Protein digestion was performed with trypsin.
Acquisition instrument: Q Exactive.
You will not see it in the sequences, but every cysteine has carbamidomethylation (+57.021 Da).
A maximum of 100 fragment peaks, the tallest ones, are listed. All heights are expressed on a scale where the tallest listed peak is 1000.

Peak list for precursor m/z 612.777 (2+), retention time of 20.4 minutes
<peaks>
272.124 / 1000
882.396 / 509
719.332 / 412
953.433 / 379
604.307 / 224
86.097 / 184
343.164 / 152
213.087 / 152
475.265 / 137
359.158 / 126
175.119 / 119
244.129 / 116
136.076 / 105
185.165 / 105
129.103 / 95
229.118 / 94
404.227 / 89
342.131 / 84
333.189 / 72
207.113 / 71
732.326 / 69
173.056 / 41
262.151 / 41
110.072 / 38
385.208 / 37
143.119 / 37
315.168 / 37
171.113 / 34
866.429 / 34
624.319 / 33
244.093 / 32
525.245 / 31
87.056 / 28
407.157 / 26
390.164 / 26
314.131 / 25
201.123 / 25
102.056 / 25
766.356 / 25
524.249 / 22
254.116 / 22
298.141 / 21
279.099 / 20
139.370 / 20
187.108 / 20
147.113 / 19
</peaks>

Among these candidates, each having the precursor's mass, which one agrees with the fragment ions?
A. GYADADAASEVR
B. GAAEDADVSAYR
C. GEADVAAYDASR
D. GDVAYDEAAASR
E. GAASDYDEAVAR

Option: D; peptide: GDVAYDEAAASR. Matched fragment ions of the b and y series: 2 for A, 1 for B, 3 for C, 12 for D and 1 for E.

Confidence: 99%
Identified fragments: 175.119 [y1], 262.151 [y2], 333.189 [y3], 404.227 [y4], 475.265 [y5], 604.307 [y6], 719.332 [y7], 882.396 [y8], 953.433 [y9], 173.056 [b2], 272.124 [b3], 343.164 [b4], 254.116 [b3-H2O], 244.129 [a3], 315.168 [a4], 143.119 [internal-VA-CO], 171.113 [internal-VA], 279.099 [internal-YD], 102.056 [imm(E)], 136.076 [imm(Y)]